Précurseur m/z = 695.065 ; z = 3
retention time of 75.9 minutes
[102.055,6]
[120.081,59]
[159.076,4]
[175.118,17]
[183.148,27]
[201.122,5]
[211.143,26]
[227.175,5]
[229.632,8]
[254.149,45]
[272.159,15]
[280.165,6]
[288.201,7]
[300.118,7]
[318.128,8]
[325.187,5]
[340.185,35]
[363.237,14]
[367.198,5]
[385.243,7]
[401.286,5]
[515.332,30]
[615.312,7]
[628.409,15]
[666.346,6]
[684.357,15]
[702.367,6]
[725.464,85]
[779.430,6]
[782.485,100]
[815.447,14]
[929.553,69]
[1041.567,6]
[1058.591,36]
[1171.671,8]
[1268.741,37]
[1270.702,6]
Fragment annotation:
m/z 102.06: imm E
m/z 120.08: imm F
m/z 159.08: b2
m/z 175.12: y1
m/z 183.15: int LP-CO
m/z 201.12: int SL
m/z 211.14: int LP
m/z 227.18: int LL
m/z 254.15: b3-H2O
m/z 272.16: b3
m/z 288.20: y2
m/z 300.12: int STE-H2O
m/z 318.13: int STE
m/z 325.19: int PLN
m/z 340.19: int ELP
m/z 363.24: y6 2+
m/z 385.24: b4
m/z 401.29: y3
m/z 515.33: y4
m/z 628.41: y5
m/z 684.36: b7-H2O
m/z 702.37: b7
m/z 725.46: y6
m/z 782.49: y7
m/z 815.45: b8
m/z 929.55: y8
m/z 1041.57: y9-NH3
m/z 1058.59: y9
m/z 1171.67: y10
m/z 1268.74: y11
ID: ASLLSTELPLEFGPLNILR
Confidence: firm, 99%
Modified residues: none
Molecular formula: C96H159N23O28
Share of listed intensity explained: 94%
Bond coverage: 15 of 18
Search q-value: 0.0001
Taxon: Vibrio cholerae
Measured neutral mass: 2082.173 Da
Order not fixed by the main ion series: A1-S2, S5-E7

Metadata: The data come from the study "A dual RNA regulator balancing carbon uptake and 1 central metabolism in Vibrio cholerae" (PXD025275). The biological source of the sample is Vibrio cholerae O1 biovar El Tor str. N16961. Sample conditions: material: cell lysate immunoprecipitate; genotype: wild type with SPA-tagged vcdP over-expression plasmid; treatment: anti-FLAG pull-down; medium: LB; time: mid-log phase. Proteins were cut into peptides with trypsin. Instrument: Q Exactive Plus, HCD.